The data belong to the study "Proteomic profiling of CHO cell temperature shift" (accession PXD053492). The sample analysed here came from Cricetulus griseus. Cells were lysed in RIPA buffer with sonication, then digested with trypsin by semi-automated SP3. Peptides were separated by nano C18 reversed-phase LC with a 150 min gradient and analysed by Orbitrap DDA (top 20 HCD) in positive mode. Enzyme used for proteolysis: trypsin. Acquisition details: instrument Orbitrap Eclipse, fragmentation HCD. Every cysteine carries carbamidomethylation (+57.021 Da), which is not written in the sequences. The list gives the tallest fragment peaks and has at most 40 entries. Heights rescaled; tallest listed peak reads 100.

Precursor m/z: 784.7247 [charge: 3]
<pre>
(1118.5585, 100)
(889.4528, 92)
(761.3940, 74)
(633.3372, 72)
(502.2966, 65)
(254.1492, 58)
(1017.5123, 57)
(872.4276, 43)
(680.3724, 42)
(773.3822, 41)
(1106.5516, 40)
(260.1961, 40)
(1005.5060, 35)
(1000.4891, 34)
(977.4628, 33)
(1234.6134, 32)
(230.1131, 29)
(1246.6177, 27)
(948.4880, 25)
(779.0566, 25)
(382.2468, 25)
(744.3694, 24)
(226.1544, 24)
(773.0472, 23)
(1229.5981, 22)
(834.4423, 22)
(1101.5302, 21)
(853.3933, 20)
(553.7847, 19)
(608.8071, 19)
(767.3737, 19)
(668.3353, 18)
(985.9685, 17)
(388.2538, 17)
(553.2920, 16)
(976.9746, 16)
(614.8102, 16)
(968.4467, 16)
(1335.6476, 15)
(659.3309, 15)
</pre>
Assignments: 1118.5585 y_9, 889.4528 y_7, 761.3940 y_6, 633.3372 y_5, 502.2966 y_4, 254.1492 b_3, 1017.5123 y_8, 872.4276 y_7-NH3, 680.3724 b_8, 1106.5516 b_14, 260.1961 y_2, 1005.5060 b_13, 1000.4891 y_8-NH3, 977.4628 y_20-NH3 2+, 1234.6134 b_15, 230.1131 int. TQ, 1246.6177 y_10, 948.4880 b_12, 779.0566 p-NH3 3+, 382.2468 b_4, 744.3694 y_6-NH3, 226.1544 a_3, 1229.5981 y_10-NH3, 834.4423 b_10, 1101.5302 y_9-NH3, 553.7847 b_14 2+, 608.8071 b_15-H2O 2+, 668.3353 b_16 2+, 985.9685 y_20 2+, 388.2538 y_3, 614.8102 y_10-H2O 2+, 659.3309 b_16-H2O 2+
Best match: GPVKPSGGPGGGGTQTQQQMNQLK
Confidence: 0.99
Matched intensity: 88%
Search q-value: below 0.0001
Stretches of unproven order: G1-V3, P5-G8, P9-G10, L23-K24